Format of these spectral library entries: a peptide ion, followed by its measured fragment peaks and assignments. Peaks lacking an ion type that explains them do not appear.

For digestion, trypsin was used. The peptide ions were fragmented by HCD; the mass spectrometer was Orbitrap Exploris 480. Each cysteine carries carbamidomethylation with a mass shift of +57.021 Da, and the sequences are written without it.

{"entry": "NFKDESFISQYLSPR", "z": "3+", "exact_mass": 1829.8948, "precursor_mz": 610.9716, "peaks": {"120.080": [100, "F immonium"],"136.075": [85, "Y immonium"],"175.117": [33, "y1"],"234.122": [15, "a2"],"255.144": [12, "y2-17"],"272.169": [10, "y2"],"359.201": [39, "y3"],"472.280": [46, "y4"],"635.345": [73, "y5"],"763.405": [25, "y6"],"785.399": [13, "y13^2"],"850.434": [72, "y7"],"868.384": [55, "b7"]}}
Reliability: near certain

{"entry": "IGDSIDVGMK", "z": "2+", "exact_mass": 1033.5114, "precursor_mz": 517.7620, "peaks": {"129.102": [18, "y1-18"],"130.086": [12, "y1-17"],"143.117": [20, "a2"],"147.112": [26, "y1"],"171.112": [25, "b2"],"173.128": [17, "internal SI-28"],"201.122": [12, "internal SI"],"258.145": [20, "a3"],"335.170": [26, "y3"],"373.171": [8, "b4"],"434.244": [19, "y4"],"549.272": [16, "y5"],"662.355": [9, "y6"],"749.390": [23, "y7"],"864.408": [34, "y8"],"921.427": [100, "y9"]}}
Reliability: near certain

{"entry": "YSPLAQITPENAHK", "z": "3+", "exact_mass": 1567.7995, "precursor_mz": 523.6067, "peaks": {"129.101": [20, "y1-18"],"130.086": [10, "y1-17"],"136.075": [78, "Y immonium"],"147.112": [10, "y1"],"223.106": [53, "a2"],"251.101": [14, "b2"],"282.180": [20, "internal PLA"],"284.170": [16, "y2"],"348.176": [19, "y6^2"],"410.238": [32, "internal PLAQ"],"469.250": [10, "y4"],"532.277": [6, "b5"],"549.236": [9, "internal PENAH"],"598.289": [7, "y5"],"624.370": [6, "internal PLAQIT"],"659.861": [10, "y12^2"],"660.339": [23, "b6"],"677.338": [8, "y6-18"],"695.342": [100, "y6"],"796.386": [33, "y7"],"909.480": [17, "y8"],"1108.573": [15, "y10"]}}
Reliability: near certain

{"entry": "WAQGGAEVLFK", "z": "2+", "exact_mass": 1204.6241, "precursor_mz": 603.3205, "peaks": {"120.080": [17, "F immonium"],"129.101": [14, "y1-18"],"130.085": [10, "y1-17"],"147.112": [28, "y1"],"159.090": [100, "W immonium"],"230.127": [46, "a2"],"258.123": [28, "b2"],"294.179": [30, "y2"],"315.129": [4, "internal GGAE"],"369.153": [6, "b3-17"],"386.183": [9, "b3"],"407.262": [23, "y3"],"465.752": [29, "y9-18^2"],"506.333": [13, "y4"],"594.802": [25, "p-17^2"],"635.372": [12, "y5"],"706.412": [4, "y6"],"763.437": [16, "y7"],"782.339": [6, "b8-17"],"820.450": [66, "y8"],"895.428": [5, "b9-17"],"930.505": [10, "y9-18"],"931.483": [35, "y9-17"],"948.508": [37, "y9"],"1019.543": [48, "y10"]}}
Reliability: near certain

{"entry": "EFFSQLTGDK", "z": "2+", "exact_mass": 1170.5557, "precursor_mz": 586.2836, "peaks": {"120.080": [100, "F immonium"],"129.101": [9, "y1-18"],"130.085": [4, "y1-17"],"147.111": [10, "y1"],"207.111": [5, "internal FS-28"],"215.137": [2, "internal LT"],"216.096": [5, "internal SQ"],"235.105": [4, "internal FS"],"249.121": [37, "a2"],"259.105": [6, "b2-18"],"262.136": [3, "y2"],"267.146": [2, "y5^2"],"277.115": [11, "b2"],"319.158": [13, "y3"],"387.184": [2, "internal LTGD"],"406.172": [5, "b3-18"],"420.205": [20, "y4"],"448.223": [2, "y8^2"],"493.203": [3, "b4-18"],"515.271": [1, "y5-18"],"533.288": [18, "y5"],"643.332": [2, "y6-18"],"644.319": [8, "y6-17"],"661.344": [10, "y6"],"730.362": [4, "y7-18"],"748.376": [45, "y7"],"877.434": [2, "y8-18"],"895.441": [32, "y8"],"1042.509": [2, "y9"]}}
Reliability: near certain